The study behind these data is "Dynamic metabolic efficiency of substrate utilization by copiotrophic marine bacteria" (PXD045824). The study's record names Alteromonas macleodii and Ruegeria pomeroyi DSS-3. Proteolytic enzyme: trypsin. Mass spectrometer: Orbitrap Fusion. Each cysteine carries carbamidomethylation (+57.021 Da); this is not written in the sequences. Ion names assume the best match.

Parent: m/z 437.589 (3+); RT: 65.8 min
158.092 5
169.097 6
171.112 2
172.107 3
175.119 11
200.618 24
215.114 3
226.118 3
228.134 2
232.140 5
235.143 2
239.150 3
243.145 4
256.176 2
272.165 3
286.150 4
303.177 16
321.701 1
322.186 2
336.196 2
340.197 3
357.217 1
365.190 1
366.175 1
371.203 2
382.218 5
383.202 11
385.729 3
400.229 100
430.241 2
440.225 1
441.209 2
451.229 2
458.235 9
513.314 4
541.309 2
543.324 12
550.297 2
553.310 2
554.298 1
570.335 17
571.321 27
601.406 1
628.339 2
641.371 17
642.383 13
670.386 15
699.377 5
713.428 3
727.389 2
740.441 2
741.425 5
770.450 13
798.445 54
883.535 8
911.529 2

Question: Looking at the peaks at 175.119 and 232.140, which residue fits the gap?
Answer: The spacing of 57.021 matches glycine (G), whose residue mass is 57.021.

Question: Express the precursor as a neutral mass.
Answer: 1309.745 Da, the result of (m/z minus 1.00728) times 3.

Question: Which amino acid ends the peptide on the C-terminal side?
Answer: Arginine, written R.

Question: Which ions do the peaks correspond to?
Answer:
* 158.092 = y1-NH3
* 169.097 = PA internal
* 171.112 = VA internal
* 175.119 = y1
* 200.618 = y4^2+
* 215.114 = y2-NH3
* 226.118 = PAG internal
* 228.134 = VAG internal
* 232.140 = y2
* 239.150 = b2-NH3
* 256.176 = b2
* 286.150 = y3-NH3
* 303.177 = y3
* 371.203 = b3
* 382.218 = y4-H2O
* 383.202 = y4-NH3
* 400.229 = y4
* 430.241 = a4
* 440.225 = b4-H2O
* 441.209 = b4-NH3
* 458.235 = b4
* 513.314 = y5
* 543.324 = a5
* 553.310 = b5-H2O
* 570.335 = y6
* 571.321 = b5
* 641.371 = y7
* 670.386 = b6
* 713.428 = a7
* 740.441 = y8
* 741.425 = b7
* 770.450 = a8
* 798.445 = b8
* 883.535 = a9
* 911.529 = b9

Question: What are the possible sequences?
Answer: VRDSIVAGIPAGR
Chance of being right: 0.99

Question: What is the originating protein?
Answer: Acetoacetyl-CoA reductase (phbB, Q5LXA9, Ruegeria pomeroyi), residues 192 to 204.

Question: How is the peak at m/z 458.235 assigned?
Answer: Peak m/z 458.235 -> b4: the first 4 residues (VRDS), charge 1+.

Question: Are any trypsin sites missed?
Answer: The missed-cleavage count is 1, with no cut after R2.